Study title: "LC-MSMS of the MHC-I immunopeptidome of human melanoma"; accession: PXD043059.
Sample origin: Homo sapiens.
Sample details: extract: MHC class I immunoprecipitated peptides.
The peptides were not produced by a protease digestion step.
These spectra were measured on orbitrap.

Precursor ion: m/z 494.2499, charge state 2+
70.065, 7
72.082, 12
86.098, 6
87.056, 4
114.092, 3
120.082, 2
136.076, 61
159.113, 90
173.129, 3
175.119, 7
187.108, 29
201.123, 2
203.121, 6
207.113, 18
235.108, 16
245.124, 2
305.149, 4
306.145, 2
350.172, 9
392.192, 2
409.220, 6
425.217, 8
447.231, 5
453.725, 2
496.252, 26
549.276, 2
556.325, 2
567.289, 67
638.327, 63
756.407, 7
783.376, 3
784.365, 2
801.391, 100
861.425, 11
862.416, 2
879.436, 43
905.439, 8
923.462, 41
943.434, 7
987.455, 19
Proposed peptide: TVQHTAYPA
P(correct): 0.95
Theoretical neutral mass: 986.4821 Da; Bonds covered: 4 of 8; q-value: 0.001; Protein match: Homeodomain-interacting protein kinase 2 (HIPK2, Q9H2X6); Organism: Homo sapiens; Precursor neutral mass: 986.485 Da; Order taken from the database: T1-V2, Q3-T5, P8-A9
Fragment matches: y(2) (187.11), y(3) (350.17), b(2) (201.12), b(5) (567.29), b(6) (638.33), b(7) (801.39), b(5)-H2O (549.28), b(7)-H2O (783.38), b(7)-NH3 (784.37), b(7)-H2O++ (392.19), a(2) (173.13), internal AY-CO (207.11), internal AY (235.11), immonium P (70.07), immonium V (72.08), immonium Y (136.08)